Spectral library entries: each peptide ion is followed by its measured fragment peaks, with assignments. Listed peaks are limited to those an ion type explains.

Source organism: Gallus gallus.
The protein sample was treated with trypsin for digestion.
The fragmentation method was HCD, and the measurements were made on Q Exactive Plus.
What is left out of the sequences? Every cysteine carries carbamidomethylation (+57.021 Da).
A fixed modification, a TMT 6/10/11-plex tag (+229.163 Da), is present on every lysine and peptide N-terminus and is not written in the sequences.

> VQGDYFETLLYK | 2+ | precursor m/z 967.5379
120.081 5 imm(F)
136.076 5 imm(Y)
230.170 100 tag ion
301.243 32 a1
329.237 46 b1
376.274 41 y1
457.299 28 b2
514.318 8 b3
539.337 44 y2
629.344 65 b4
652.422 24 y3
765.503 13 y4
792.405 19 b5
866.556 16 y5
911.476 6 a6
939.466 18 b6
958.533 9 precursor-H2O++
995.600 6 y6
1068.521 27 b7
1142.660 13 y7
1151.553 10 b8-H2O
1169.564 19 b8
1264.631 6 b9-H2O
1282.636 16 b9
1305.716 22 y8
1395.741 20 b10
1477.766 8 y10
1558.775 7 b11
1605.820 12 y11
How sure: confident

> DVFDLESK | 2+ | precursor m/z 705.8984
120.081 11 imm(F)
230.169 100 tag ion
345.197 76 b1
376.275 35 y1
416.270 24 a2
444.265 39 b2
463.306 59 y2
563.338 13 a3
591.329 19 b3
696.891 11 precursor-H2O++
819.445 20 b5
820.456 33 y5
948.486 31 b6
967.528 30 y6
1035.513 7 b7
1066.602 21 y7
How sure: confident

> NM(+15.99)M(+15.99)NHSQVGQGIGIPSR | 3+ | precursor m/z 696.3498
110.071 69 imm(H)
175.119 36 y1
216.097 11 int(SQ)
225.097 10 int(HS)
230.170 39 tag ion
316.217 13 a1
342.177 38 y3-NH3
359.203 57 y3
445.196 22 b5++
472.290 10 y4
488.707 11 b6++
529.309 33 y5
543.734 11 b7-H2O++
552.741 22 b7++
642.394 13 y6
675.014 20 precursor-CH4SO+++
688.324 40 b4-CH4SO
699.414 45 y7
752.329 10 b4
825.381 8 b5-CH4SO
827.465 20 y8
884.494 100 y9
983.564 64 y10
1111.631 28 y11
1198.647 37 y12
How sure: confident

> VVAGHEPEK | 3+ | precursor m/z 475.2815
102.055 8 imm(E)
110.071 100 imm(H)
230.170 36 tag ion
301.243 4 a1
301.690 8 y3++
329.239 8 b1
347.215 16 b5++
376.275 38 y1
411.737 6 b6++
428.305 7 b2
469.276 3 precursor-H2O+++
487.308 5 y2-H2O
499.346 10 b3
505.318 12 y2
556.365 56 b4
602.370 39 y3
665.430 5 a5
693.421 6 b5
713.406 3 y4-H2O
731.418 3 y4
How sure: confident